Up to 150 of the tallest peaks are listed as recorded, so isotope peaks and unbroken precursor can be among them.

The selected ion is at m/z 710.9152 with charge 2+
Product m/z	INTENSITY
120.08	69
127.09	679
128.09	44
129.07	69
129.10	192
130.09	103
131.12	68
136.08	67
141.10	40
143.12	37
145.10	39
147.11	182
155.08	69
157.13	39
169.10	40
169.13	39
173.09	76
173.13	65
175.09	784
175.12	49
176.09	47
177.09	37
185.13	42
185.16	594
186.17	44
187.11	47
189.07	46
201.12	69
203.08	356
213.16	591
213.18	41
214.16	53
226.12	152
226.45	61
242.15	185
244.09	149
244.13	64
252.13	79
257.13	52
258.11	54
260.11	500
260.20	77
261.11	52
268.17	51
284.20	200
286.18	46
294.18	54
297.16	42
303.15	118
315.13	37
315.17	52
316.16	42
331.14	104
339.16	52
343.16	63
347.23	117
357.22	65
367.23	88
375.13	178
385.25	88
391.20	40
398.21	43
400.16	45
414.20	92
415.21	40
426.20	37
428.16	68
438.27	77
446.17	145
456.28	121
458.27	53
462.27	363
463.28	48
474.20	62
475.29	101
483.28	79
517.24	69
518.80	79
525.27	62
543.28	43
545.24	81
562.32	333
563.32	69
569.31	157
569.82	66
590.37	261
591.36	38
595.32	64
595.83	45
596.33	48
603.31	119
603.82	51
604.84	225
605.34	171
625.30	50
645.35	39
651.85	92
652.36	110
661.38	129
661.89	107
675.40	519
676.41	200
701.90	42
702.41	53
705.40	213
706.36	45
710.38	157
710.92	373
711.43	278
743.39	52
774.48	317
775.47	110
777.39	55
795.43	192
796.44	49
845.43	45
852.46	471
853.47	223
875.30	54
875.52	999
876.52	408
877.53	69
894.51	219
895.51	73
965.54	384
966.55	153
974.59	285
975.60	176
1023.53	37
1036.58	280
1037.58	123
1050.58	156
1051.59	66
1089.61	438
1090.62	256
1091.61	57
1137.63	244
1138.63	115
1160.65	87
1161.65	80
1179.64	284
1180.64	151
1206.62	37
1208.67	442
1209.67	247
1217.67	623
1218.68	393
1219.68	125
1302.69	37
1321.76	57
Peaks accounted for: 120.08 (imm F) | 129.10 (y1-H2O) | 130.09 (y1-NH3) | 147.11 (y1) | 185.16 (a2) | 186.17 (a2 iso1) | 213.16 (b2) | 214.16 (b2 iso1) | 226.12 (ATA-H2O internal) | 244.13 (ATA internal) | 268.17 (LAT-H2O internal) | 284.20 (b3) | 286.18 (LAT internal) | 294.18 (y2) | 316.16 (PAF internal) | 357.22 (LATA internal) | 367.23 (b4-H2O) | 385.25 (b4) | 391.20 (FDK internal) | 438.27 (b5-H2O) | 456.28 (b5) | 462.27 (y4) | 463.28 (y4 iso1) | 483.28 (y8²⁺) | 518.80 (y9²⁺) | 590.37 (y5) | 591.36 (y5 iso1) | 595.83 (y11-H2O²⁺) | 596.33 (y11-H2O²⁺ iso1) | 604.84 (y11²⁺) | 605.34 (y11²⁺ iso1) | 661.38 (y12²⁺) | 702.41 (p-NH3²⁺) | 705.40 (y6) | 710.92 (p²⁺) | 852.46 (y7) | 853.47 (y7 iso1) | 965.54 (y8) | 966.55 (y8 iso1) | 1036.58 (y9) | 1037.58 (y9 iso1) | 1137.63 (y10) | 1138.63 (y10 iso1) | 1208.67 (y11) | 1209.67 (y11 iso1) | 1321.76 (y12)
Proposed sequence: VLATALFDKPAFK
Conf.: firm, 99%
PTMs: none | Elemental formula: C69H109N15O17 | Precursor error: +2.3 ppm | Explained intensity: 35% | Bonds covered: 11 of 12 | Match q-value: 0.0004

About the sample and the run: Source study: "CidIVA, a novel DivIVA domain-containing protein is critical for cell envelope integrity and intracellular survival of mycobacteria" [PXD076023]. Recorded for this sample: organism: Mycobacterium smegmatis; material: cell lysate immunoprecipitate; treatment: anti-FLAG pull-down; time: 12 h growth. The proteins had been digested by trypsin. The fragmentation method was HCD, and the measurements were made on orbitrap.